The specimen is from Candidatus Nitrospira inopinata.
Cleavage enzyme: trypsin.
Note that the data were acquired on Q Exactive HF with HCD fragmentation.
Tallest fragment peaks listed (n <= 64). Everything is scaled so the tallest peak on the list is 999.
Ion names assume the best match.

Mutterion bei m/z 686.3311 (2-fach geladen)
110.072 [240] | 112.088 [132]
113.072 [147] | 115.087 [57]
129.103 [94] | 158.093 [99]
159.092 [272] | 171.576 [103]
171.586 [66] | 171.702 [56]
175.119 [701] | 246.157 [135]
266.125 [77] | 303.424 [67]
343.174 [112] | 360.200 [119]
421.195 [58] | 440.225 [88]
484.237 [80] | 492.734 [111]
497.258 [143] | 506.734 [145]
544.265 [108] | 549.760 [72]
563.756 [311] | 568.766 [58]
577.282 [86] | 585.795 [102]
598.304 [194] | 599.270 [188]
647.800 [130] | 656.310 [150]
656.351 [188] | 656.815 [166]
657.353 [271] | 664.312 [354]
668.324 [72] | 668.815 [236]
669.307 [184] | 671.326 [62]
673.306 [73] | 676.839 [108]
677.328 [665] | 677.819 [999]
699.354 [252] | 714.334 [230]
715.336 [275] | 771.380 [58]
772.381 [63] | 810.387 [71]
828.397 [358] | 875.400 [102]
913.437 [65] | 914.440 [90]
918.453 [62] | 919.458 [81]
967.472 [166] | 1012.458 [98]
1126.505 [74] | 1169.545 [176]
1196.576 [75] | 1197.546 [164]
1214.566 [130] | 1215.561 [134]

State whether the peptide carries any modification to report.
No, there is none to report.

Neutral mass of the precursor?
The m/z less the proton mass (1.00728), all multiplied by 2, is 1370.648 Da.

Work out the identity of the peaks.
175.119 y1 +R, 246.157 y2 +A, 360.200 y3 +N, 497.258 y4 +H, 598.304 y5 +T, 699.354 y6 +T, 828.397 y7 +E, 585.795 y9++ +WR, 544.265 b5, 673.306 b6 +E, 875.400 b8 +TT, 1012.458 b9 +H, 506.734 b9++, 1126.505 b10 +N, 563.756 b10++, 1197.546 b11 +A, 599.270 b11++, 158.093 y1-NH3, 343.174 y3-NH3, 810.387 y7-H2O, 967.472 y8-NH3, 484.237 y8-NH3++, 577.282 y9-NH3++, 1169.545 a11, 677.328 precursor-H2O++, 677.819 precursor-NH3++, 110.072 imm H, 112.088 imm R-NH3, 159.092 imm W

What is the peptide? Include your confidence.
GGSWRETTHNAR
Conf.: 99%